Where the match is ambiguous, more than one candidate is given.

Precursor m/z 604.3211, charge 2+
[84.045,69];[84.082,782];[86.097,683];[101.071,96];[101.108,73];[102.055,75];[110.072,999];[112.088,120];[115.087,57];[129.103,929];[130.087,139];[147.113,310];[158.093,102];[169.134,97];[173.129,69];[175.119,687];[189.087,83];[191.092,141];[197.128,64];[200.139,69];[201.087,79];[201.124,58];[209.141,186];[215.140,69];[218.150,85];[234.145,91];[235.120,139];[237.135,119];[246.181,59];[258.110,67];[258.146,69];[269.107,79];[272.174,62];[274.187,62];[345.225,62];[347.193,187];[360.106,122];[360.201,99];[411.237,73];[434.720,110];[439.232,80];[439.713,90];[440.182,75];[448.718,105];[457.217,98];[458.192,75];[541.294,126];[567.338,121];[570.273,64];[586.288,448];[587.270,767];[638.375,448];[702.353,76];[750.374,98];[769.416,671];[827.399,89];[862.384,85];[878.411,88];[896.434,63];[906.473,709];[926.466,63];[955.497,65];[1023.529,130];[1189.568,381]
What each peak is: 175.12 is y1 +R, 567.34 is y5, 638.38 is y6 +A, 769.42 is y7 +M, 906.47 is y8 +H, 189.09 is b2 +ST, 439.23 is b4 +IH, 570.27 is b5 +M, 158.09 is y1-NH3, 411.24 is a4, 86.10 is Imm-L/I, 110.07 is Imm-H, 112.09 is Imm-R-NH3
Rank 1: STIHMAAALHR - almost certain, 99%
Calculated monoisotopic mass: 1206.6292 Da | Mass error: -1.3 ppm | Explained intensity: 39% | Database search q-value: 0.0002 | Organism: Streptomyces rimosus

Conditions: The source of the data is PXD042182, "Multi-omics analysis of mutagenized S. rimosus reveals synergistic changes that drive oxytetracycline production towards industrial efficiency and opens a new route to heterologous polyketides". The biological material was derived from Streptomyces rimosus subsp. rimosus. The sample: material: cells. Digestion protease: trypsin. Instrument | Q Exactive HF. Multiply charged fragments may be listed at their singly charged m/z, since the data were charge-deconvoluted.